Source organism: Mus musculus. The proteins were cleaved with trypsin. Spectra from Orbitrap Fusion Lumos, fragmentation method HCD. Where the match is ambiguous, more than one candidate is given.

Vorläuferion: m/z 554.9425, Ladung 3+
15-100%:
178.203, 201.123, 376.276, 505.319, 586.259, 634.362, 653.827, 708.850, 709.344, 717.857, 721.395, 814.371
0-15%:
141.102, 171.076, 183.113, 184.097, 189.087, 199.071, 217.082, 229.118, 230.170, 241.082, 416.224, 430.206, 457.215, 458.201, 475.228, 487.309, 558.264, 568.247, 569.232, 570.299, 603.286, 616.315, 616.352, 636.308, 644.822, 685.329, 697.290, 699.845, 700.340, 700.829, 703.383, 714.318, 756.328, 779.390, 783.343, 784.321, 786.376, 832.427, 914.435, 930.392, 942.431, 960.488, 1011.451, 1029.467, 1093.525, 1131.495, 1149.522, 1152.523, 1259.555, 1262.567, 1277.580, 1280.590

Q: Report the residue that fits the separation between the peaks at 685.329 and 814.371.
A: The residue matching the gap of 129.042 is glutamate (E), residue mass 129.043.

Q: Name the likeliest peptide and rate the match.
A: DLQGRDEQSEEK(+229.16) [99%]

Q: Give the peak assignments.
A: 189.087 internal SE-CO | 199.071 internal SE-H2O | 201.123 a2 | 217.082 internal SE | 229.118 b2 | 230.170 cleaved tag | 376.276 y1 | 416.224 y5-H2O 2+ | 457.215 internal QGRD | 458.201 internal GRDE | 487.309 y2-H2O | 505.319 y2 | 570.299 b5 | 616.315 y8-H2O 2+ | 616.352 y3-H2O | 634.362 y3 | 644.822 y9-H2O 2+ | 653.827 y9 2+ | 685.329 b6 | 703.383 y4-H2O | 708.850 y10-H2O 2+ | 709.344 y10-NH3 2+ | 717.857 y10 2+ | 721.395 y4 | 786.376 a7 | 814.371 b7 | 832.427 y5-NH3 | 914.435 a8 | 942.431 b8 | 960.488 y6-H2O | 1011.451 b9-H2O | 1029.467 b9 | 1093.525 y7

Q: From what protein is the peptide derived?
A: Myosin-9 (Myh9, Q8VDD5), residues 1572 to 1583.

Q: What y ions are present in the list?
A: y1, y2, y3, y4, y7, y9 and y10.

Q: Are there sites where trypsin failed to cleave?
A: 1, after R5.